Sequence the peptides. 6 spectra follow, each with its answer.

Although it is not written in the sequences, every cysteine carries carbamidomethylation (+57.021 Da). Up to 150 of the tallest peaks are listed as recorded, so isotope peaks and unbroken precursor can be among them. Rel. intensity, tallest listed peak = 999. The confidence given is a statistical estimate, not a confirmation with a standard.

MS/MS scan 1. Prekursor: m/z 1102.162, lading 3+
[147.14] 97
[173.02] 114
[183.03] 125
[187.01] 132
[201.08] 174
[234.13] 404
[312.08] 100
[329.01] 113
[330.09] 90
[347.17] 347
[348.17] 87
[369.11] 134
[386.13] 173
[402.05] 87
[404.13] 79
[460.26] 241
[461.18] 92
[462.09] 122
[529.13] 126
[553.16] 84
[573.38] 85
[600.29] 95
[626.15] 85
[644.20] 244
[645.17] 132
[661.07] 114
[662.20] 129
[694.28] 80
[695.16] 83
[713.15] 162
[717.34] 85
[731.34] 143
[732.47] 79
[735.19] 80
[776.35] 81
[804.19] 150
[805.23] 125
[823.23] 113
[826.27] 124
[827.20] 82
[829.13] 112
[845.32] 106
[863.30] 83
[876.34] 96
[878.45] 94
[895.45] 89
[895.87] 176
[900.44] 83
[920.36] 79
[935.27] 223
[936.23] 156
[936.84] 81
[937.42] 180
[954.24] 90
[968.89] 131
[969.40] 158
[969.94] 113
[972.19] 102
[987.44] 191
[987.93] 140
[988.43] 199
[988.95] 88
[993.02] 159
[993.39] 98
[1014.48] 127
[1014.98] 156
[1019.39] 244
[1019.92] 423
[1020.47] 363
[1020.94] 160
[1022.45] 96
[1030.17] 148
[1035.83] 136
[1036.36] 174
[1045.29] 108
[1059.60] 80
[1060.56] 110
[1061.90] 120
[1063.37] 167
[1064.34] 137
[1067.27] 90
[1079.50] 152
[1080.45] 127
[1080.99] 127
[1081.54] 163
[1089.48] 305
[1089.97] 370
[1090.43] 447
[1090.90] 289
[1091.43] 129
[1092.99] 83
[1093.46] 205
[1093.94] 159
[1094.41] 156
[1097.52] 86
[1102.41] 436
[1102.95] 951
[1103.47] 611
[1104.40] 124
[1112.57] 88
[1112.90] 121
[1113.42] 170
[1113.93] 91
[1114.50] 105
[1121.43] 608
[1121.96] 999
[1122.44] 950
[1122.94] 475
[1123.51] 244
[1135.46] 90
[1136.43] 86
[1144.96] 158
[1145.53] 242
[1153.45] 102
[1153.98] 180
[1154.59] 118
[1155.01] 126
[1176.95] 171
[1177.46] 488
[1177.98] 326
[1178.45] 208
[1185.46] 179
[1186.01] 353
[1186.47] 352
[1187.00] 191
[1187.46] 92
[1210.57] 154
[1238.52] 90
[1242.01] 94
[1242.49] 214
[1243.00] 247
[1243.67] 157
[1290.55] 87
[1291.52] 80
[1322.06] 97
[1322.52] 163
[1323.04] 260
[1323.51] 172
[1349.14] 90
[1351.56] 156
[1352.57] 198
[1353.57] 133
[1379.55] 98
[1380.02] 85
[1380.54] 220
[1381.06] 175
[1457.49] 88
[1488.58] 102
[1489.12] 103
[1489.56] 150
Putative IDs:
* EAEGCDCLQGFTM(+15.99)THSLGGGTGSGM(+15.99)GTLLISK	99%
Theoretical neutral mass: 3303.4516 Da
Intensity explained: 25%
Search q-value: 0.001
Annotation: 147.14 [y1], 173.02 [a2], 183.03 [b2-H2O], 201.08 [b2], 234.13 [y2], 312.08 [b3-H2O], 347.17 [y3], 369.11 [b4-H2O], 460.26 [y4], 461.18 [y4 iso1], 529.13 [b5-H2O], 573.38 [y5], 644.20 [b6-H2O], 645.17 [b6-H2O iso1], 662.20 [b6], 731.34 [y7], 732.47 [y7 iso1], 776.35 [y17++], 804.19 [b7-H2O], 878.45 [y8], 895.45 [y19++], 920.36 [y27+++], 935.27 [b8], 936.23 [b8 iso1], 1019.92 [y21++], 1022.45 [y10], 1059.60 [y31+++], 1063.37 [b9], 1064.34 [b9 iso1], 1079.50 [y11], 1080.45 [y11 iso1], 1092.99 [y22++], 1113.42 [b21++], 1121.96 [y23++], 1185.46 [b23++ or y24++], 1322.06 [y26++], 1351.56 [y15 or b12-NH3], 1379.55 [y27++]

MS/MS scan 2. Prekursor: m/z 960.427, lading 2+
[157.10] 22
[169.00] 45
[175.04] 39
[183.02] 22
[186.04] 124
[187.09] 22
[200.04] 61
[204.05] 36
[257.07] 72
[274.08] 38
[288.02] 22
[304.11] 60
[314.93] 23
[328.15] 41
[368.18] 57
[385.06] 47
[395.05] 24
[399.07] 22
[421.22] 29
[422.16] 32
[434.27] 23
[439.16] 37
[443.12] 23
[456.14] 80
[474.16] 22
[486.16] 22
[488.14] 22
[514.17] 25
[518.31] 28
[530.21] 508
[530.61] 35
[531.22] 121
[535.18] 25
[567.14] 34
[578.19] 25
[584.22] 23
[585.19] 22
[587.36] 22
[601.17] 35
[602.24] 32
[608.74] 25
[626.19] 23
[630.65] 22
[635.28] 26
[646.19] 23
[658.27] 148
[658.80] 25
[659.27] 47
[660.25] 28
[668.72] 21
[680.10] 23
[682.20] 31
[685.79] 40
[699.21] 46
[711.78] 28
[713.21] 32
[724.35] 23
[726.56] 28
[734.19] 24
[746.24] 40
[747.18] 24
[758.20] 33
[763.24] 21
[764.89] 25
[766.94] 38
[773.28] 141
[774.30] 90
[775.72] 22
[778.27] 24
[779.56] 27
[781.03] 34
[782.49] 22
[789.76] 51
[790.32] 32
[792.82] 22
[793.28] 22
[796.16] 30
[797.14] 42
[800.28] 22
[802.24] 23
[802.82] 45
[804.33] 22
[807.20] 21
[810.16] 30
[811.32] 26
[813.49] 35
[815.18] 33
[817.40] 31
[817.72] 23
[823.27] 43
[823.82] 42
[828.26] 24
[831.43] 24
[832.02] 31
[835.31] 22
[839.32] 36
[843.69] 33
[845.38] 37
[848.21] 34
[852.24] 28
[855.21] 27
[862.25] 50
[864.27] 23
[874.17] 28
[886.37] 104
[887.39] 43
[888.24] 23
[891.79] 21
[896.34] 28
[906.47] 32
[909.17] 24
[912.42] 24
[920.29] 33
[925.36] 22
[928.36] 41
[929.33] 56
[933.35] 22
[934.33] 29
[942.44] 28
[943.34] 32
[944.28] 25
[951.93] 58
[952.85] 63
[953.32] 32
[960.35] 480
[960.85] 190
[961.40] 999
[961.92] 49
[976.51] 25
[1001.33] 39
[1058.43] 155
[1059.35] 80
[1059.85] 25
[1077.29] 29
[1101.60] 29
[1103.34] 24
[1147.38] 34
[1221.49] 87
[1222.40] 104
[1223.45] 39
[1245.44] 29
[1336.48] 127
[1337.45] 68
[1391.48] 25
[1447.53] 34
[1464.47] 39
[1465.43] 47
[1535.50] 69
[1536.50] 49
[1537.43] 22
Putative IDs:
* GQAQAQDYGDIDGAPEER	99%
Theoretical neutral mass: 1918.8293 Da
Intensity explained: 34%
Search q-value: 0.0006
Annotation: 157.10 [y1-H2O], 169.00 [b2-NH3], 175.04 [y1], 186.04 [b2], 257.07 [b3], 304.11 [y2], 368.18 [b4-NH3], 385.06 [b4], 439.16 [b5-NH3], 456.14 [b5], 530.21 [y4], 567.14 [b6-NH3], 601.17 [y5], 658.27 [y6], 682.20 [b7-NH3], 699.21 [b7], 773.28 [y7], 774.30 [y7 iso1], 823.27 [y15-H2O++], 845.38 [b8-NH3], 862.25 [b8], 886.37 [y8], 887.39 [y8 iso1], 1001.33 [y9], 1058.43 [y10], 1059.35 [y10 iso1], 1147.38 [b11], 1221.49 [y11], 1245.44 [b12-NH3], 1336.48 [y12], 1337.45 [y12 iso1], 1447.53 [y13-NH3], 1535.50 [y14], 1536.50 [y14 iso1]

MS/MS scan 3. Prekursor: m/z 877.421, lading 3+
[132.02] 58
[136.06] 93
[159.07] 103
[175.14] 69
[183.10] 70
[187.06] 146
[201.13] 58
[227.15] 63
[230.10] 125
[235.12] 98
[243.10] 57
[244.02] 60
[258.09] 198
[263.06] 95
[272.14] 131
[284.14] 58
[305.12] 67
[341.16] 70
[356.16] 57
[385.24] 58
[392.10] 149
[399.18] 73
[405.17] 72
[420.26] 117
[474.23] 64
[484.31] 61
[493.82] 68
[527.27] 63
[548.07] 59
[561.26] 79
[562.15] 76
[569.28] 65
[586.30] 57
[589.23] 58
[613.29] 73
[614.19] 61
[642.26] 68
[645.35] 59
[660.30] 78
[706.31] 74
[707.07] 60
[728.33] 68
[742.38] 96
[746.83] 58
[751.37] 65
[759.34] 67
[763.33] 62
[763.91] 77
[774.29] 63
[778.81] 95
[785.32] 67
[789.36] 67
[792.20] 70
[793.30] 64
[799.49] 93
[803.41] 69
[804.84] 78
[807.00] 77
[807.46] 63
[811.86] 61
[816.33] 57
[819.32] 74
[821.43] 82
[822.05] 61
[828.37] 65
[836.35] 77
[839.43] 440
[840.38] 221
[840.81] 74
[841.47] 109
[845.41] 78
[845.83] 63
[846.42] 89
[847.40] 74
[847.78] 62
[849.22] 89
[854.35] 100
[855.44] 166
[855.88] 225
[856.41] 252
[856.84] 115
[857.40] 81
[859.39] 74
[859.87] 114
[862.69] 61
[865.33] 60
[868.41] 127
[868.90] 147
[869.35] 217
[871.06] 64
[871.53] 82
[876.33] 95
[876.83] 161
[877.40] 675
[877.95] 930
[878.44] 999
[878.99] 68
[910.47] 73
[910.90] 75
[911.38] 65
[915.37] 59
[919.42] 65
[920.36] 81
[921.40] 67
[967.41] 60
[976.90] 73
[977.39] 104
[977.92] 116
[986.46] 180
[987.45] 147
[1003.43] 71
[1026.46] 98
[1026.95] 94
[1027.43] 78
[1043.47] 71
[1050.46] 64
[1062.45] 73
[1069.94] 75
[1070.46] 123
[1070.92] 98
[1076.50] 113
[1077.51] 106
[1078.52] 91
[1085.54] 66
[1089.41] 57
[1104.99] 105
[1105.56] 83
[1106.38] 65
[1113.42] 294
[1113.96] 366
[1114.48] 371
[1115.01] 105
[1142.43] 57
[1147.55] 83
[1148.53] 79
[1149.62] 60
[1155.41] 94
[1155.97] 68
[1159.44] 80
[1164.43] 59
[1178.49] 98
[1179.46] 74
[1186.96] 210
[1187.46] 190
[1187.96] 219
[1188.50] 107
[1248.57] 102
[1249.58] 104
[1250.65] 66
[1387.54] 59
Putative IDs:
* AWM(+15.99)SSVDQPHENFVFPEEVLPR	99%
Theoretical neutral mass: 2629.2271 Da
Intensity explained: 21%
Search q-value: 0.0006
Annotation: 159.07 [Imm-W], 175.14 [y1], 230.10 [a2], 258.09 [b2], 272.14 [y2], 385.24 [y3], 405.17 [b3], 484.31 [y4], 613.29 [y5], 660.30 [b6-H2O], 742.38 [y6], 807.00 [y13++], 839.43 [y7], 840.38 [y7 iso1], 855.88 [y14++], 919.42 [y15++], 986.46 [y8], 1026.46 [y17++], 1085.54 [y9], 1113.96 [y19++], 1114.48 [b19-H2O++], 1155.41 [b10], 1186.96 [y20++]

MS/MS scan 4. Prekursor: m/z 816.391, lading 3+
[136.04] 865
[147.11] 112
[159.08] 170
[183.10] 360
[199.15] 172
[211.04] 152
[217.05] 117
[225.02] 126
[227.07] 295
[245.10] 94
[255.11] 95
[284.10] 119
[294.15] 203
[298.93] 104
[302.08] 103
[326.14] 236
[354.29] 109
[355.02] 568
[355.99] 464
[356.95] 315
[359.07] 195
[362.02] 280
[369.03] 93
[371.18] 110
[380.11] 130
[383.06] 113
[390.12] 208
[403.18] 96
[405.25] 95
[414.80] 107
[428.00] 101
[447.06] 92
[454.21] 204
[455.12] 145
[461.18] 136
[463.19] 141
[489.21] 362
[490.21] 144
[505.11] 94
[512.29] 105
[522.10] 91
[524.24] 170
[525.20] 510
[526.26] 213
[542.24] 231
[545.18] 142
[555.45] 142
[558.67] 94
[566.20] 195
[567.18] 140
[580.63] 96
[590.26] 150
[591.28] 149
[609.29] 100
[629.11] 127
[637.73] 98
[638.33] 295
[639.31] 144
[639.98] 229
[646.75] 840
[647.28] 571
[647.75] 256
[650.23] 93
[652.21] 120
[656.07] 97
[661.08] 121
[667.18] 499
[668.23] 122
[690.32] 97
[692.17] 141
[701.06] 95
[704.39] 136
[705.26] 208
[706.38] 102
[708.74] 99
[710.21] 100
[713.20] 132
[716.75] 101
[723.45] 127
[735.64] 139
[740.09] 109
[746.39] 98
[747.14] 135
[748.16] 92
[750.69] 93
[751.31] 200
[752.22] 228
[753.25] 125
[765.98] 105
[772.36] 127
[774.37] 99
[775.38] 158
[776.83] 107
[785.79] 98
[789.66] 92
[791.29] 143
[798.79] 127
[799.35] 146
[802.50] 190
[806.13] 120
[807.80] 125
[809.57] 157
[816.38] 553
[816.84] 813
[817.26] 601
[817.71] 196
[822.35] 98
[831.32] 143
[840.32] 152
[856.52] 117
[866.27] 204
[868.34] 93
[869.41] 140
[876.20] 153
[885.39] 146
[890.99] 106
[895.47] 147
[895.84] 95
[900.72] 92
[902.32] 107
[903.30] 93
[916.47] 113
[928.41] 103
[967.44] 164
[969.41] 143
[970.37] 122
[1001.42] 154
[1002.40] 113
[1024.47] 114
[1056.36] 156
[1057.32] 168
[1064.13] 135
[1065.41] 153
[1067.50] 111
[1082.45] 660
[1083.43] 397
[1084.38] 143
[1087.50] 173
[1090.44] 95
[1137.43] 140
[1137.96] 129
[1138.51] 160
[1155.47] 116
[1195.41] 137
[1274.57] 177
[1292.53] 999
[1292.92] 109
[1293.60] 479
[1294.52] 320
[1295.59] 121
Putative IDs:
* DTYWTPEYVPLDTDLLACFK	99%
Theoretical neutral mass: 2446.1403 Da
Intensity explained: 28%
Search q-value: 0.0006
Annotation: 136.04 [Imm-Y], 147.11 [y1], 159.08 [Imm-W], 217.05 [b2], 294.15 [y2], 380.11 [b3], 454.21 [y3], 525.20 [y4], 526.26 [y4 iso1], 566.20 [b4], 638.33 [y5], 639.31 [y5 iso1], 646.75 [y11++], 667.18 [b5], 668.23 [b5 iso1], 751.31 [y6], 791.29 [b13++], 890.99 [y15++], 967.44 [y8], 1056.36 [b8], 1065.41 [y9-NH3], 1082.45 [y9], 1083.43 [y9 iso1], 1137.43 [b9-H2O], 1155.47 [b9], 1292.53 [y11]

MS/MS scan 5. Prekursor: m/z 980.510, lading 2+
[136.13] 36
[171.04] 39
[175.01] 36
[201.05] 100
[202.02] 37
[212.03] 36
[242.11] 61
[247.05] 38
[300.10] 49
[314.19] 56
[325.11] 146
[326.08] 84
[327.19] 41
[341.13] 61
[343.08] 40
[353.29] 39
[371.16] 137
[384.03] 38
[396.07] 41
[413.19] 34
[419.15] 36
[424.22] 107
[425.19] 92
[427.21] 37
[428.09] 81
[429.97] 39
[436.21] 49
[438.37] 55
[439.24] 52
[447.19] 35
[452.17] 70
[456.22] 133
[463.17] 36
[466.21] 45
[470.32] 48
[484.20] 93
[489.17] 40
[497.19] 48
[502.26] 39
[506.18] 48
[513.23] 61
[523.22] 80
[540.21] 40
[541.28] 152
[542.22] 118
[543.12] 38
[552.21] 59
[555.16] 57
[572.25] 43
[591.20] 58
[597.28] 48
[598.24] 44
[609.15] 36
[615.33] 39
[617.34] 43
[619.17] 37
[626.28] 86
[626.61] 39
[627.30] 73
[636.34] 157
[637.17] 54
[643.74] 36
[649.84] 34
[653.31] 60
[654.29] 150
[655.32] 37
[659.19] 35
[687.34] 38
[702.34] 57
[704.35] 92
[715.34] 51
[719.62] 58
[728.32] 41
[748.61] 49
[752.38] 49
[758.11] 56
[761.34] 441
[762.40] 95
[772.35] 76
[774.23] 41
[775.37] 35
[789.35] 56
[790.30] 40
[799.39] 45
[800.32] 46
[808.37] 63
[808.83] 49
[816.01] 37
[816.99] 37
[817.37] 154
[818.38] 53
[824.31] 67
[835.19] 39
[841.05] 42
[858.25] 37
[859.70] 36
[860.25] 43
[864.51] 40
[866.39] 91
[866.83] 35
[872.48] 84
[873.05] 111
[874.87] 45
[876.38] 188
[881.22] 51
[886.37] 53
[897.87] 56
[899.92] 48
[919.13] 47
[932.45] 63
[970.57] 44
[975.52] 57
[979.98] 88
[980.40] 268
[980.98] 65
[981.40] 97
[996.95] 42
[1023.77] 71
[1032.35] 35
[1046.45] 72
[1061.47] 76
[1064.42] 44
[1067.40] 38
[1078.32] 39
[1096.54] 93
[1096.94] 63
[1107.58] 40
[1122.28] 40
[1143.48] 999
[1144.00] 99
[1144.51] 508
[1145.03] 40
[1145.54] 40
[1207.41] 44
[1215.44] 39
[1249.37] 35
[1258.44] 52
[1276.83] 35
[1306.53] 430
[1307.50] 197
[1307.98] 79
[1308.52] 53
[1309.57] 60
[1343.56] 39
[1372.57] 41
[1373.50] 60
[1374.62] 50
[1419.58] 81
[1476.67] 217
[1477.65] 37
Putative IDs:
* GIAELGIYPAVDPLDSSSR	99%
Theoretical neutral mass: 1958.9949 Da
Intensity explained: 39%
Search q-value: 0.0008
Annotation: 171.04 [b2], 175.01 [y1], 242.11 [b3], 371.16 [b4], 419.15 [y4-NH3], 436.21 [y4], 456.22 [a5], 466.21 [b5-H2O], 484.20 [b5], 513.23 [a6], 523.22 [b6-H2O], 541.28 [b6], 626.28 [a7], 636.34 [b7-H2O], 637.17 [b7-H2O iso1], 654.29 [b7], 655.32 [b7 iso1], 761.34 [y7], 762.40 [y7 iso1], 789.35 [a8], 799.39 [b8-H2O], 817.37 [b8], 818.38 [b8 iso1], 876.38 [y8], 1046.45 [y10], 1143.48 [y11], 1306.53 [y12], 1307.50 [y12 iso1], 1419.58 [y13], 1476.67 [y14], 1477.65 [y14 iso1]

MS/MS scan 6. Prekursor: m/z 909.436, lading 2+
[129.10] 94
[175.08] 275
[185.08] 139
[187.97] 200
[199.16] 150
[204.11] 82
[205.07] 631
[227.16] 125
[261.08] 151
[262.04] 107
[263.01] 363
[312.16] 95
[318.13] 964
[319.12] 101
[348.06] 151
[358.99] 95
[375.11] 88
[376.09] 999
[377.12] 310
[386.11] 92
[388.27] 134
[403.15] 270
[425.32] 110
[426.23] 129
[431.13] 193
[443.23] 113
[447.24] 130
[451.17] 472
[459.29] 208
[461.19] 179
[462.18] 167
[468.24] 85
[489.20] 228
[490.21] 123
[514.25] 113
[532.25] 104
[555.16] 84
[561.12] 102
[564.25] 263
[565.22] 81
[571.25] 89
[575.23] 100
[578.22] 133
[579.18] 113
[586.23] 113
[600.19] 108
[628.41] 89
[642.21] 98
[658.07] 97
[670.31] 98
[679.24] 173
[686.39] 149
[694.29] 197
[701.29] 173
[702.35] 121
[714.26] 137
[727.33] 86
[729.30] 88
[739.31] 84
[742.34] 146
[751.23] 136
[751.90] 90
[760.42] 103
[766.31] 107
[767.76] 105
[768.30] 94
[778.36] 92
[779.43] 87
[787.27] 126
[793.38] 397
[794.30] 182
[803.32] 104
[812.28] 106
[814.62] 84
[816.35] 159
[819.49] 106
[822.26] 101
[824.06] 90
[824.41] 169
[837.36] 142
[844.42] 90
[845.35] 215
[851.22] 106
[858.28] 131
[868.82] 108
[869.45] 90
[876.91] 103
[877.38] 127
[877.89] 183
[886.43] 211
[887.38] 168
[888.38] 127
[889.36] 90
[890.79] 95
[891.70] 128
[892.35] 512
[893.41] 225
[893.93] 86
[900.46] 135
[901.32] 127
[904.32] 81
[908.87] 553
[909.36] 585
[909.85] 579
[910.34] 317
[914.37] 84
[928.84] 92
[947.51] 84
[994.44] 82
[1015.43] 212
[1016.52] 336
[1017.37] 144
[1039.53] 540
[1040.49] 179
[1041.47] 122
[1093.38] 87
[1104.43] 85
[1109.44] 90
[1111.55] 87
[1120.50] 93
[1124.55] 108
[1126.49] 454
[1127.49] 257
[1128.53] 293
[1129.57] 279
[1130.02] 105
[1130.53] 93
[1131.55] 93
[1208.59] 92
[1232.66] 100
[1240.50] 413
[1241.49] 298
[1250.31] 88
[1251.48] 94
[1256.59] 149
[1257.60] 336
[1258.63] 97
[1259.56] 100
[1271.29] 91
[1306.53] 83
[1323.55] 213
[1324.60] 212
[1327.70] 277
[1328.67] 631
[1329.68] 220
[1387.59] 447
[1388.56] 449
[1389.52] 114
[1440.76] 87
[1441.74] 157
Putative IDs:
* AM(+15.99)VIM(+15.99)NSFVNDIFER	99%
Theoretical neutral mass: 1816.8488 Da
Intensity explained: 27%
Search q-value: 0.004
Annotation: 175.08 [y1], 318.13 [b3], 403.15 [a4], 431.13 [b4], 451.17 [y3], 564.25 [y4], 565.22 [y4 iso1], 578.22 [b5], 679.24 [y5], 793.38 [y6], 794.30 [y6 iso1], 892.35 [y7], 893.41 [y7 iso1], 900.46 [precursor-H2O++], 1039.53 [y8], 1040.49 [y8 iso1], 1109.44 [y9-NH3], 1126.49 [y9], 1127.49 [y9 iso1], 1240.50 [y10], 1241.49 [y10 iso1], 1387.59 [y11], 1388.56 [y11 iso1]

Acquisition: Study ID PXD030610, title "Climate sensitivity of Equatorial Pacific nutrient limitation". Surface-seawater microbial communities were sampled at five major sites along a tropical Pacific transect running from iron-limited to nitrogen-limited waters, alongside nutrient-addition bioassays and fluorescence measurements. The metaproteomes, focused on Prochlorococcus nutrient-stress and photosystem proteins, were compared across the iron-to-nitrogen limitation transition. The proteins underwent trypsin digestion. Instrument | Orbitrap Fusion. Expect fragment mass errors of up to 0.5 m/z.